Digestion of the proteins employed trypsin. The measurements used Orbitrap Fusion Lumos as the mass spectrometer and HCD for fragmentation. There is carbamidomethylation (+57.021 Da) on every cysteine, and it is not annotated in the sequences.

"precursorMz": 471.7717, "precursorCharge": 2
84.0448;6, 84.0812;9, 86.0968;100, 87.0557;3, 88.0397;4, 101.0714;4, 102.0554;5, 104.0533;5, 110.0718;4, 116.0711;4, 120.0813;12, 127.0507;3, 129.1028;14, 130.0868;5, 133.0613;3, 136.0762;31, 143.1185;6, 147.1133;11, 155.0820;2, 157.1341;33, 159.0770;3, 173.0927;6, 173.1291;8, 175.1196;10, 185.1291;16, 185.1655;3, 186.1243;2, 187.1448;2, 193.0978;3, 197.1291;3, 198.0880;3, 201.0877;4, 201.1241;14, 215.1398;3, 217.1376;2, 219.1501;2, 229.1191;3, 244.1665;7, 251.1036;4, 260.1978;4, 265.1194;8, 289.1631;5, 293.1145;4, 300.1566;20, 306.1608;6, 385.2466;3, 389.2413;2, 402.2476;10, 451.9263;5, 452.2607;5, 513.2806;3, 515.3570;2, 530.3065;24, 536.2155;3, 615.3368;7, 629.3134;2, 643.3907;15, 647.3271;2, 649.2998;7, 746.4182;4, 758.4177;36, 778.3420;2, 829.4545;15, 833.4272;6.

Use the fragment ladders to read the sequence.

The precursor appears at m/z 471.7717 with charge 2+; its neutral mass is 941.529 Da.

Starting from water plus a proton (19.018), the y series reads from the C-terminus:
y1 175.1196: +156.1018 = R
y2 289.1631: +114.0435 = N
y3 402.2476: +113.0845 = L/I
y4 530.3065: +128.0589 = Q
y5 643.3907: +113.0842 = L/I
y6 758.4177: +115.0270 = D
y7 829.4545: +71.0368 = A
From: last y ion; to: whole peptide (MH+); difference: 113.08 = L/I

We read the b series from the N-terminus, starting from a proton (1.007):
b2 185.1291: +184.1218 = a mass that would fit A + L/I
b3 300.1566: +115.0275 = D

The peptide matched here is LADIQINR; its mass is calculated as 941.529 Da. The ladders do not distinguish L from I.

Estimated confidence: 99%
Ions assigned: 86.0968 = immonium L/I; 758.4177 = y6; 157.1341 = a2; 530.3065 = y4; 300.1566 = b3; 185.1291 = b2; 829.4545 = y7; 643.3907 = y5; 201.1241 = int(DI-CO); 175.1196 = y1; 402.2476 = y3; 84.0448 = immonium Q-NH3; 289.1631 = y2; 88.0397 = immonium D; 101.0714 = immonium Q; 87.0557 = immonium N; 229.1191 = int(DI); 513.2806 = y4-NH3